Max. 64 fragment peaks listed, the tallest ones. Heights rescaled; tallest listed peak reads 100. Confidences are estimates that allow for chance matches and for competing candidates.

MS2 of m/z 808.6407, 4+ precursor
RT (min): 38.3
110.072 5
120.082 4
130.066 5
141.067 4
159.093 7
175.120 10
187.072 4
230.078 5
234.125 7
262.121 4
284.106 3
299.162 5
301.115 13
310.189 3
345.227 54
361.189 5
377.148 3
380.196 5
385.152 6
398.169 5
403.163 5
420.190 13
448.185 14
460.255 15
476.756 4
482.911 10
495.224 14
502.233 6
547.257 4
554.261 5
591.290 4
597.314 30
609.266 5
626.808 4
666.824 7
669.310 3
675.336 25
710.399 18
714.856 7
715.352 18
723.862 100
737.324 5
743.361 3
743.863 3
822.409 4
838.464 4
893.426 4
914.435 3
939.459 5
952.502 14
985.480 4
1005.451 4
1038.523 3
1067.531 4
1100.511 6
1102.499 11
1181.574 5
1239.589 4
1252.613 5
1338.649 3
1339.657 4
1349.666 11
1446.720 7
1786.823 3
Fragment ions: 723.862 -> y13(2+) | 345.227 -> y3 | 597.314 -> y5 | 675.336 -> y12(2+) | 710.399 -> y6 | 715.352 -> y13-NH3(2+) | 460.255 -> y4 | 952.502 -> y8 | 448.185 -> b4 | 495.224 -> internal PPAND | 420.190 -> a4 | 301.115 -> b3 | 1349.666 -> y12 | 175.120 -> y1 | 482.911 -> y13(3+) | 1446.720 -> y13 | 714.856 -> y13-H2O(2+) | 666.824 -> y12-NH3(2+) | 234.125 -> internal NF-CO | 159.093 -> immonium W | 1100.511 -> b10 | 110.072 -> immonium H | 299.162 -> y5(2+) | 609.266 -> internal PPANDN | 380.196 -> internal NPPA | 1181.574 -> y10 | 230.078 -> internal DN | 1252.613 -> y11 | 361.189 -> internal NFV | 398.169 -> internal PAND | 1067.531 -> y9 | 262.121 -> internal NF | 120.082 -> immonium F | 893.426 -> b15(2+) | 838.464 -> y7 | 187.072 -> b2 | 476.756 -> y8(2+) | 547.257 -> b5 | 626.808 -> y11(2+) | 985.480 -> b9 | 1339.657 -> b12-H2O 13C | 591.290 -> y10(2+) | 1338.649 -> b12-H2O | 743.863 -> b13(2+) 13C | 743.361 -> b13(2+) | 377.148 -> internal DNF
Call: ADNFVSTHLDKQEWNPPANDNQLHDGLR [0.99]
Chemical formula: C139H207N43O47
Precursor error: +6.4 ppm
Explained intensity: 86%
Backbone bonds with an ion: 19 of 27
Organism: Homo sapiens
Measured neutral mass: 3230.534 Da

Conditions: The sample was obtained from Homo sapiens. Digestion enzyme: trypsin. The technique used to fragment the peptides was HCD.